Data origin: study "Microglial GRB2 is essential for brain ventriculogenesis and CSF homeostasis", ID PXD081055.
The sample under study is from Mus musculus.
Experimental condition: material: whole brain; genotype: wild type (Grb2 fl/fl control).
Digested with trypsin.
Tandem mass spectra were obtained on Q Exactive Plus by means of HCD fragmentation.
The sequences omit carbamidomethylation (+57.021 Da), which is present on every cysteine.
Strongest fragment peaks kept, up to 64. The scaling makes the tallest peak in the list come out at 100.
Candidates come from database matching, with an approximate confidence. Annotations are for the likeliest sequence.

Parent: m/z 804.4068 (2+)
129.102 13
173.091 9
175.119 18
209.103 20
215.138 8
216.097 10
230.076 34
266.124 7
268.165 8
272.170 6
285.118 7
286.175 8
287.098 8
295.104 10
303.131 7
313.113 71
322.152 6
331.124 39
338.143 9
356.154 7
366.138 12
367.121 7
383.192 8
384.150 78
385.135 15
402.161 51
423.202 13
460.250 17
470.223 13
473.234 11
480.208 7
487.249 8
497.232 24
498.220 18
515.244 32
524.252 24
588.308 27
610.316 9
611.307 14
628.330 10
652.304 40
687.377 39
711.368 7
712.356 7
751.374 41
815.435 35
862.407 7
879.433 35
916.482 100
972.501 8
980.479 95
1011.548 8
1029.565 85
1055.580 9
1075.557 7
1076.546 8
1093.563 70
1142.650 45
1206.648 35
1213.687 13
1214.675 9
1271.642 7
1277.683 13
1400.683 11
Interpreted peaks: y1 +R 175.12 | y2 +M[+15.9949] 322.15 | y3 +T 423.20 | y4 +T 524.25 | y5 +Q 652.30 | y6 +V 751.37 | y7 +Q 879.43 | y8 +T 980.48 | y9 +L 1093.56 | y10 +L 1206.65 | y11 +A 1277.68 | b2 +DN 230.08 | b3 +T 331.12 | b4 +A 402.16 | b5 +L 515.24 | b6 +L 628.33 | y4-CH4SO 460.25 | y5-CH4SO 588.31 | y6-CH4SO 687.38 | y7-CH4SO 815.44 | y7-NH3 862.41 | y8-CH4SO 916.48 | y9-CH4SO 1029.57 | y9-H2O 1075.56 | y9-NH3 1076.55 | y10-CH4SO 1142.65 | y11-CH4SO 1213.69 | b3-H2O 313.11 | b4-H2O 384.15 | b4-NH3 385.14 | b5-H2O 497.23 | b5-NH3 498.22 | b6-H2O 610.32 | b6-NH3 611.31 | b7-H2O 711.37 | b7-NH3 712.36 | a3 303.13 | a5 487.25 | internal TA 173.09 | internal LT 215.14 | internal NT 216.10 | internal TAL-H2O 268.17 | internal TAL 286.18
Leading candidate: DNTALLTQVQTTM[+15.9949]R
Certainty: 99%
Modifications: oxidation on M13 | Molecular formula: C65H114N20O25S | Calculated mass: 1606.7985 Da | Matched intensity: 86% | Bonds covered: 12 of 13 | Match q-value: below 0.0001 | Protein: Dynactin subunit 2 (Dctn2, Q99KJ8) | Residues: 367-380 | Measured neutral mass: 1606.799 Da | Residues the ladder does not order: D1-N2